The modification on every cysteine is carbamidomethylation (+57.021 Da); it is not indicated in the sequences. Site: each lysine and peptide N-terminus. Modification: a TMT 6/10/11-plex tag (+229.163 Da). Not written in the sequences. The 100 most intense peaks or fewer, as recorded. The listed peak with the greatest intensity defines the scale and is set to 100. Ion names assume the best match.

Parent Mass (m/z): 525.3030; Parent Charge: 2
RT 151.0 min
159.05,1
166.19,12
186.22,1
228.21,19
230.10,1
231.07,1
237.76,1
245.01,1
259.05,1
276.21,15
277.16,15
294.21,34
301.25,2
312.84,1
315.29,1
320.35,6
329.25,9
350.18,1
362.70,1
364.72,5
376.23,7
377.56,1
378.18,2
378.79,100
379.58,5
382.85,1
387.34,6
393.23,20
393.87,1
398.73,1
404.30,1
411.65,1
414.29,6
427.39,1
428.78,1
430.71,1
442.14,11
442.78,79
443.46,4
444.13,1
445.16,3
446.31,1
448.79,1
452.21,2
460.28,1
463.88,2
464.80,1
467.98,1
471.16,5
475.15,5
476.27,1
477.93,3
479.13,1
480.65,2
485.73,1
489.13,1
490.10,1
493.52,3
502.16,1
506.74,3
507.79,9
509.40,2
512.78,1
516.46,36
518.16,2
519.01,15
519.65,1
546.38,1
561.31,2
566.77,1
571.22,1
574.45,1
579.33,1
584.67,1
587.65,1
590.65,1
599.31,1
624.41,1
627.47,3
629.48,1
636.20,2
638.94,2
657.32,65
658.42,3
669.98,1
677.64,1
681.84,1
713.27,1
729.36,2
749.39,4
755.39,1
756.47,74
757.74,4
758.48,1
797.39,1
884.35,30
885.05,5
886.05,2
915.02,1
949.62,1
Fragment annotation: 166.19 (y1), 294.21 (y2), 393.23 (y3), 749.39 (y6), 301.25 (b1), 414.29 (b2), 471.16 (b3), 657.32 (b4), 756.47 (b5), 884.35 (b6), 276.21 (y2-H2O), 376.23 (y3-NH3), 443.46 (a3), 516.46 (precursor-H2O 2+), 658.42 (b4 isotope)
Rank 1: ALGWVQF
Confidence in the match: 99%
Competing matches: none in contention
Chemical formula: C49[13C]4H77N10[15N]O11 | Monoisotopic mass: 1048.5909 Da | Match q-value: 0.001 | Organism: Paratrimastix pyriformis | Observed mass: 1048.591 Da | Peptide ends: one end was not made by the enzyme

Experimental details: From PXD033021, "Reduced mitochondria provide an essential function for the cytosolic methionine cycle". Species sampled: Paratrimastix pyriformis. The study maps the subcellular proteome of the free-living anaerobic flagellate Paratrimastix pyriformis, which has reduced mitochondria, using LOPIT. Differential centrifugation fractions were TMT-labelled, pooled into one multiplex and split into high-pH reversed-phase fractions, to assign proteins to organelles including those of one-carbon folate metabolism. Experimental condition: material: cells; tmt channels: differential centrifugation subcellular fractions (LOPIT). Peptides were generated by digestion with trypsin. MS2 spectra: CID, acquired on Orbitrap Fusion. Fragment masses are of low resolution, good to about 0.5 m/z.